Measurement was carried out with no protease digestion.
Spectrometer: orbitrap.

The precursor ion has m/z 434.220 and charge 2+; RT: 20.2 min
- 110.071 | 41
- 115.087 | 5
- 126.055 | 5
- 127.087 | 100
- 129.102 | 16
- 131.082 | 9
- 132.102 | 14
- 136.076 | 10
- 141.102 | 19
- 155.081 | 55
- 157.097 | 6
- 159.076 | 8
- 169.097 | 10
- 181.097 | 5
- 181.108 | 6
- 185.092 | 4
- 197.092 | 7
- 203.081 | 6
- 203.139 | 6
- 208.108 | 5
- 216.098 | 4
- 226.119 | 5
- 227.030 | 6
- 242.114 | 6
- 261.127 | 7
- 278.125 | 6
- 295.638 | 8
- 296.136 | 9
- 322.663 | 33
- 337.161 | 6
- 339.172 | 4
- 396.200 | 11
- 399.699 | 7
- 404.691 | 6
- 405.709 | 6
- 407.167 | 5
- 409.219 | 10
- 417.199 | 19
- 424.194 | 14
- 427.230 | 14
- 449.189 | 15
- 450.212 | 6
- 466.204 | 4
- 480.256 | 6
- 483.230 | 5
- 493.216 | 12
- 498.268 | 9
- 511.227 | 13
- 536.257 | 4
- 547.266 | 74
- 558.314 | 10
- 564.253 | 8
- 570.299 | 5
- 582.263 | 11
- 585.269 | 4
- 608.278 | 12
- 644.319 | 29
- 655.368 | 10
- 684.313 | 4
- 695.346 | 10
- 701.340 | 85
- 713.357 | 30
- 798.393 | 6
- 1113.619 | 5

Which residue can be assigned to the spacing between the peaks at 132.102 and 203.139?
A difference of 71.037 is observed; it matches alanine (A), residue mass 71.037.

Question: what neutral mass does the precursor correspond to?
With 1.00728 as the proton mass, (m/z − 1.00728) × 2 = 866.425 Da.

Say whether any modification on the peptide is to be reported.
No, none.

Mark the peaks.
132.102: y1; 203.139: y2; 427.230: y4; 498.268: y5; 713.357: y7; 405.709: y8++; 155.081: b2; 242.114: b3; 409.219: y4-H2O; 480.256: y5-H2O; 695.346: y7-H2O; 127.087: a2; 278.125: internal AHS-H2O; 296.136: internal AHS; 337.161: internal QAH; 424.194: internal SQAH; 608.278: internal PSQAHS; 110.071: immonium H

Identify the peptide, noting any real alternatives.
{"GPSQAHSAL": 0.99}
Apparently also in the isolation window: APGPPGRSM/2 at m/z 435.22, with 169.097: b2; 226.119: b3; 450.212: y4; 547.266: y5; 644.319: y6; 701.340: y7; 798.393: y8